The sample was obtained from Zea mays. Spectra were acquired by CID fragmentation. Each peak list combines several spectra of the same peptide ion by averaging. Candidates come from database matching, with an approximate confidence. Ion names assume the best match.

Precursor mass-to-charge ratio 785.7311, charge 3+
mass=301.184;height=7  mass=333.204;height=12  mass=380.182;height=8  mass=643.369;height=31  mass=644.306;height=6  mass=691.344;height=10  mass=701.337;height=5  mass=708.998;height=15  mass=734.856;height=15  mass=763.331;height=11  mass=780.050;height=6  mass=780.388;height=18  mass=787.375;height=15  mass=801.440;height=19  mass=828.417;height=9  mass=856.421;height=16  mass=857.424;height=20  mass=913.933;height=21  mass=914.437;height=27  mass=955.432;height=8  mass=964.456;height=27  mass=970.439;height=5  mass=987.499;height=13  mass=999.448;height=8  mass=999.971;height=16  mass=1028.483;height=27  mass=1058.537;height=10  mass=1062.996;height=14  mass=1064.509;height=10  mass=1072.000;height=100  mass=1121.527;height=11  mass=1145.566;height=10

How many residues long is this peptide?
26 amino acid residues.

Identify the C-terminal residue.
K (lysine).

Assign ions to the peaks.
[(333.204, "y3 +VSK"), (643.369, "y7"), (801.440, "y9 +SA"), (987.499, "y11 +GE"), (1058.537, "y12 +A"), (1145.566, "y13 +S"), (691.344, "y15^2 +VH"), (734.856, "y16^2 +S"), (856.421, "y19^2 +GSV"), (913.933, "y20^2 +D"), (964.456, "y21^2 +T"), (999.971, "y22^2 +A"), (1028.483, "y23^2 +G"), (1072.000, "y24^2 +S"), (1121.527, "y25^2 +V"), (644.306, "b7"), (701.337, "b8 +G"), (955.432, "y21-H2O^2"), (1062.996, "y24-H2O^2"), (780.050, "precursor-NH3^3"), (914.437, "y20^2 M+1")]

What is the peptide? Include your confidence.
LVSGATDGSVSVHSAGESAPAAAVSK
Estimated confidence: 99%

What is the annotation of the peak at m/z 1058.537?
m/z 1058.537 = y12; the last 12 residues (AGESAPAAAVSK), charge 1+.

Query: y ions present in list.
y3, y7, y9, y11, y12, y13, y15, y16, y19, y20, y21, y22, y23, y24 and y25.

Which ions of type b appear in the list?
b7 and b8.